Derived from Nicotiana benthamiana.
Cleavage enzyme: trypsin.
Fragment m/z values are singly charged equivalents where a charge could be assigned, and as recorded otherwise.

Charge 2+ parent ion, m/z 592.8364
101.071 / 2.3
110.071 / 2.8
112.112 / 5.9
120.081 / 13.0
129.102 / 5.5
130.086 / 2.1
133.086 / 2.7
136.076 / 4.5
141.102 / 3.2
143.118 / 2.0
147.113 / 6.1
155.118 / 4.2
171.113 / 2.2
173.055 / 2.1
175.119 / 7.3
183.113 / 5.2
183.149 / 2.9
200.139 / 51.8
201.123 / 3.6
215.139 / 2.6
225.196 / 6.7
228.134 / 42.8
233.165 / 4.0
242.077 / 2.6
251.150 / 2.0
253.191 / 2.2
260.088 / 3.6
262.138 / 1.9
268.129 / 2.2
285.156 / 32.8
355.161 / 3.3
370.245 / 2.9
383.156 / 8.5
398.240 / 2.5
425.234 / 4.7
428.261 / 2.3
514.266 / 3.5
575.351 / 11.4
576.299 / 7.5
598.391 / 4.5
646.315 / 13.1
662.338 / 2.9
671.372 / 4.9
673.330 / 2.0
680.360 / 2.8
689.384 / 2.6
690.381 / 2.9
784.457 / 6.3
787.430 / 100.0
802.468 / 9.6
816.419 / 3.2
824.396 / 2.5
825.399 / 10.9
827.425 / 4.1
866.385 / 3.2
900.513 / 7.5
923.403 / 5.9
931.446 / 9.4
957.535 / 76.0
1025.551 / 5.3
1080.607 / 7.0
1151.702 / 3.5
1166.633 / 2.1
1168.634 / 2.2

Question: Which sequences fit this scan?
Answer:
1) NIGLPDSLLSR [very strong]

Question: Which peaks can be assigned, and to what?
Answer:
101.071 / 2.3 unknown
110.071 / 2.8 unknown
112.112 / 5.9 unknown
120.081 / 13.0 unknown
129.102 / 5.5 unknown
130.086 / 2.1 unknown
133.086 / 2.7 unknown
136.076 / 4.5 unknown
141.102 / 3.2 unknown
143.118 / 2.0 IG-CO internal
147.113 / 6.1 unknown
155.118 / 4.2 unknown
171.113 / 2.2 IG internal
173.055 / 2.1 unknown
175.119 / 7.3 y(1)
183.113 / 5.2 SL-H2O internal
183.149 / 2.9 unknown
200.139 / 51.8 a(2)
201.123 / 3.6 SL internal
215.139 / 2.6 unknown
225.196 / 6.7 unknown
228.134 / 42.8 b(2)
233.165 / 4.0 unknown
242.077 / 2.6 unknown
251.150 / 2.0 unknown
253.191 / 2.2 unknown
260.088 / 3.6 unknown
262.138 / 1.9 unknown
268.129 / 2.2 b(3)-NH3
285.156 / 32.8 b(3)
355.161 / 3.3 unknown
370.245 / 2.9 a(4)
383.156 / 8.5 unknown
398.240 / 2.5 b(4)
425.234 / 4.7 unknown
428.261 / 2.3 unknown
514.266 / 3.5 unknown
575.351 / 11.4 y(5)
576.299 / 7.5 unknown
598.391 / 4.5 unknown
646.315 / 13.1 unknown
662.338 / 2.9 unknown
671.372 / 4.9 unknown
673.330 / 2.0 unknown
680.360 / 2.8 unknown
689.384 / 2.6 unknown
690.381 / 2.9 y(6)
784.457 / 6.3 unknown
787.430 / 100.0 y(7)
802.468 / 9.6 unknown
816.419 / 3.2 unknown
824.396 / 2.5 unknown
825.399 / 10.9 unknown
827.425 / 4.1 unknown
866.385 / 3.2 unknown
900.513 / 7.5 y(8)
923.403 / 5.9 unknown
931.446 / 9.4 unknown
957.535 / 76.0 y(9)
1025.551 / 5.3 unknown
1080.607 / 7.0 unknown
1151.702 / 3.5 unknown
1166.633 / 2.1 unknown
1168.634 / 2.2 unknown

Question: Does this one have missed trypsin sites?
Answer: No, none.

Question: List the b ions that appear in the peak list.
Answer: b2, b3 and b4.

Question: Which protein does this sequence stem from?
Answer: DNA replication licensing factor MCM3 (LOC104246985, A0A1U7YDK8, Nicotiana sylvestris), residues 465 to 475; it is shared, with other genes numbering 2.